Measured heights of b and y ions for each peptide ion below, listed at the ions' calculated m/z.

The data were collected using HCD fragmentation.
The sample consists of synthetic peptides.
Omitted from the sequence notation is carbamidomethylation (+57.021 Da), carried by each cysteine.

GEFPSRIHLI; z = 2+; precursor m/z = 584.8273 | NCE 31
132.102	30	y1
187.071	230	b2
245.186	160	y2
334.140	60	b3
382.245	60	y3
418.261	410	y7 2+
462.738	519	b8 2+
491.795	250	y8 2+
519.280	150	b9 2+
556.317	10	y9 2+
651.430	20	y5
674.326	90	b6
738.462	110	y6
787.410	140	b7
835.515	999	y7
924.469	370	b8
982.583	160	y8
1037.553	20	b9

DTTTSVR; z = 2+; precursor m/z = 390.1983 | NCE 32
175.119	320	y1
217.082	130	b2
274.187	80	y2
361.219	480	y3
462.267	749	y4
563.315	999	y5
664.362	10	y6

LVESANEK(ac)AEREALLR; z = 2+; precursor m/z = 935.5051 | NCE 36
175.119	999	y1
213.160	519	b2
288.203	100	y2
342.202	170	b3
401.287	90	y3
472.324	390	y4
564.330	519	y9 2+
601.367	200	y5
628.852	90	y10 2+
685.873	50	y11 2+
721.392	80	y12 2+
743.357	60	b7
757.468	90	y6
764.908	749	y13 2+
829.429	100	y14 2+
1269.643	60	b11
1398.686	60	b12
1582.807	70	b14
1695.891	80	b15

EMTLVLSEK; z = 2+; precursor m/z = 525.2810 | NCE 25
147.113	50	y1
261.090	140	b2
276.155	50	y2
344.716	30	y6 2+
362.138	50	b3
363.187	410	y3
395.239	150	y7 2+
460.760	30	y8 2+
475.222	20	b4
476.271	999	y4
574.291	10	b5
575.340	859	y5
688.424	260	y6
789.472	470	y7
920.512	20	y8

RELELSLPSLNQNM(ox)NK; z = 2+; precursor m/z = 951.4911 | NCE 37
147.113	130	y1
261.156	280	y2
286.151	50	b2
399.235	40	b3
408.191	150	y3
528.278	350	b4
641.362	220	b5
690.878	60	b12 2+
728.394	420	b6
841.478	999	b7
1025.563	310	b9
1061.504	110	y9
1138.647	240	b10
1252.690	290	b11
1380.748	150	b12
1494.791	120	b13

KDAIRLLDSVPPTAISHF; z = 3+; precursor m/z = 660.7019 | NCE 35
166.086	160	y1
244.129	60	b2
252.134	60	y4 2+
292.679	20	b5 2+
303.145	380	y2
386.703	370	y7 2+
390.177	280	y3
405.763	40	b7 2+
428.250	20	b4
435.229	999	y8 2+
463.277	130	b8 2+
503.261	80	y4
506.793	160	b9 2+
556.327	70	b10 2+
574.298	140	y5
584.352	30	b5
604.854	30	b11 2+
675.346	150	y6
697.436	20	b6
739.422	20	b14 2+
772.399	509	y7
810.520	40	b7
869.452	639	y8
925.547	280	b8
1012.579	290	b9
1111.647	320	b10

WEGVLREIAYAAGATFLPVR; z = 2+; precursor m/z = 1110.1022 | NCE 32
175.119	589	y1
316.129	120	b2
371.240	320	y3
373.151	140	b3
472.219	40	b4
484.324	30	y4
609.319	40	b10 2+
631.393	110	y5
708.867	50	b13 2+
741.404	150	b6
744.386	50	b14 2+
817.954	40	y15 2+
860.499	100	y8
870.447	60	b7
931.536	180	y9
952.541	999	y18 2+
983.531	50	b8
1002.573	190	y10
1054.568	60	b9
1165.636	170	y11
1217.631	60	b10
1236.674	320	y12
1349.758	180	y13
1478.800	130	y14